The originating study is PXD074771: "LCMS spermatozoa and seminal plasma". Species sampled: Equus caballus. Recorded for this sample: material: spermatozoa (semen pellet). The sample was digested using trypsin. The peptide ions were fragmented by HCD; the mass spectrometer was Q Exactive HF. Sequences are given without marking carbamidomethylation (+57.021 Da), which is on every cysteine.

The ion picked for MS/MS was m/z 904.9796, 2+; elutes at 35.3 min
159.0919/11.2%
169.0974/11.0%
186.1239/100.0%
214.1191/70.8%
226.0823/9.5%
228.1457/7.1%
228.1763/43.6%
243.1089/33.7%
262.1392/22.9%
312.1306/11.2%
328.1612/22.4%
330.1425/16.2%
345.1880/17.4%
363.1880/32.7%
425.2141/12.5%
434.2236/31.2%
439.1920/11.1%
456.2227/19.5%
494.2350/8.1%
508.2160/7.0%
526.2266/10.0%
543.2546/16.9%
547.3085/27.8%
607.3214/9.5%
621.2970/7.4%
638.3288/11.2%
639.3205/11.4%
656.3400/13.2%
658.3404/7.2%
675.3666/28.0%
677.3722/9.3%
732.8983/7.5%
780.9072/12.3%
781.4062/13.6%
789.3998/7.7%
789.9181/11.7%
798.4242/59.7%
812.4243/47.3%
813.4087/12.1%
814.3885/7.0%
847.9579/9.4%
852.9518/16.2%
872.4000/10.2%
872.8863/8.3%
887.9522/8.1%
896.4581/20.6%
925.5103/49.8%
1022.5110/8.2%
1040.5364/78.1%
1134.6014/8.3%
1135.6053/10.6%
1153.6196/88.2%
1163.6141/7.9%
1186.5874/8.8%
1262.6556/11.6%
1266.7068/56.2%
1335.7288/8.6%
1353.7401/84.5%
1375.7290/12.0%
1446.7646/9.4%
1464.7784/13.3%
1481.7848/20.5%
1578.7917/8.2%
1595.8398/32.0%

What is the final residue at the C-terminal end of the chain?
K, lysine.

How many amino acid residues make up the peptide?
Residue count: 16.

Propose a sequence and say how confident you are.
NVNQSLLDLHQLATDK
Chance of being right: 0.99

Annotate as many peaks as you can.
186.1239 is a_2, 214.1191 is b_2, 243.1089 is internal NQ, 262.1392 is y_2, 312.1306 is internal NQS-H2O, 328.1612 is b_3, 330.1425 is internal NQS, 363.1880 is y_3, 434.2236 is y_4, 439.1920 is b_4-NH3, 456.2227 is b_4, 494.2350 is internal DLHQ, 526.2266 is b_5-NH3, 543.2546 is b_5, 547.3085 is y_5, 638.3288 is b_6-H2O, 656.3400 is b_6, 658.3404 is y_6-NH3, 675.3666 is y_6, 677.3722 is y_12++, 732.8983 is y_13-NH3++, 789.9181 is y_14-NH3++, 798.4242 is y_14++, 812.4243 is y_7, 847.9579 is y_15++, 896.4581 is parent-NH3++, 925.5103 is y_8, 1040.5364 is y_9, 1134.6014 is b_10, 1135.6053 is y_10-H2O, 1153.6196 is y_10, 1262.6556 is b_11, 1266.7068 is y_11, 1335.7288 is y_12-H2O, 1353.7401 is y_12, 1375.7290 is b_12, 1446.7646 is b_13, 1464.7784 is y_13-NH3, 1481.7848 is y_13, 1595.8398 is y_14

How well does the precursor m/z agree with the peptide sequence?
The error is +1.0 ppm relative to the theoretical m/z of 904.9787.

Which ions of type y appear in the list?
y2, y3, y4, y5, y6, y7, y8, y9, y10, y11, y12, y13, y14 and y15.

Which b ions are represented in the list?
b2, b3, b4, b5, b6, b10, b11, b12 and b13.

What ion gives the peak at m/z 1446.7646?
m/z 1446.7646 is assigned as b_13, that is, the first 13 residues (NVNQSLLDLHQLA), charge 1+.